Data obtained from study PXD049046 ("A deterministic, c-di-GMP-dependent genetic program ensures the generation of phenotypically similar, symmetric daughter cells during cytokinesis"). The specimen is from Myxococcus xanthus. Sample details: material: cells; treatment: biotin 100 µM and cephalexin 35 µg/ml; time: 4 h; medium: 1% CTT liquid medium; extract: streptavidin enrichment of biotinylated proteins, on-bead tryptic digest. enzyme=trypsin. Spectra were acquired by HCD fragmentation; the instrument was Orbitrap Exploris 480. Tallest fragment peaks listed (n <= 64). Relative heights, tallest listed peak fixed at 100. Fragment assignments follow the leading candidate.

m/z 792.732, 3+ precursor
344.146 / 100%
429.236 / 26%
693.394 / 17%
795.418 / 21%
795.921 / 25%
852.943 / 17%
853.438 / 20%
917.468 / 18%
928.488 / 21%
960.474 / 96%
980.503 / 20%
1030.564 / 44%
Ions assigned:
| m/z | ion |
|---|---|
| 693.39 | y5 |
| 1030.56 | y8 |
| 795.42 | y13²⁺ |
| 852.94 | y14²⁺ |
| 960.47 | y16²⁺ |
| 344.15 | b3 |
| 795.92 | y13²⁺ iso1 |
| 853.44 | y14²⁺ iso1 |
Call: LDDISQDGM[+15.9949]ELISHILEIYR
Confidence in the match: probable
Intensity explained: 80% | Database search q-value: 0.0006 | Protein's organism: Myxococcus xanthus